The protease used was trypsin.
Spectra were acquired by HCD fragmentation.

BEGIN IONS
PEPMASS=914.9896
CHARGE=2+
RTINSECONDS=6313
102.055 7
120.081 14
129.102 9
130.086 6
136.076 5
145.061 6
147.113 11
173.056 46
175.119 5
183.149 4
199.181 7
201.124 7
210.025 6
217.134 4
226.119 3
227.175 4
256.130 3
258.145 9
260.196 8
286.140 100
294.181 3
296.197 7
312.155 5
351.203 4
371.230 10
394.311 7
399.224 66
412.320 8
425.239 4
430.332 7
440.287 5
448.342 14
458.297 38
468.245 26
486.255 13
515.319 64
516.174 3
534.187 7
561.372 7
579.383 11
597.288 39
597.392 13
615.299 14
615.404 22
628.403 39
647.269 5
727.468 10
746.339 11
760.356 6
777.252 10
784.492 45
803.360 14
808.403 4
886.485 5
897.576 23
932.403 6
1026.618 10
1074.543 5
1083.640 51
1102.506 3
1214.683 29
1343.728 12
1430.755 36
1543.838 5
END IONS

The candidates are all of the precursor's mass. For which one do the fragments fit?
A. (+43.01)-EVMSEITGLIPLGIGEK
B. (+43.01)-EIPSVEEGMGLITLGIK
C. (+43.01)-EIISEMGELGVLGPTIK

C, which is (+43.01)-EIISEMGELGVLGPTIK.

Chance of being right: 99%
Annotation: 102.055: imm(E) | 129.102: y1-18 | 130.086: y1-17 | 145.061: a1 | 147.113: y1 | 173.056: b1 | 199.181: internal II-28 | 201.124: internal IS | 227.175: internal II | 256.130: internal GPT | 258.145: a2 | 260.196: y2 | 286.140: b2 | 371.230: a3 | 399.224: b3 | 440.287: y4-18 | 458.297: y4 | 468.245: b4-18 | 486.255: b4 | 515.319: y5 | 597.288: b5-18 | 615.299: b5 | 628.403: y6 | 727.468: y7 | 746.339: b6 | 784.492: y8 | 803.360: b7 | 897.576: y9 | 932.403: b8 | 1026.618: y10 | 1083.640: y11 | 1102.506: b10 | 1214.683: y12 | 1343.728: y13 | 1430.755: y14 | 1543.838: y15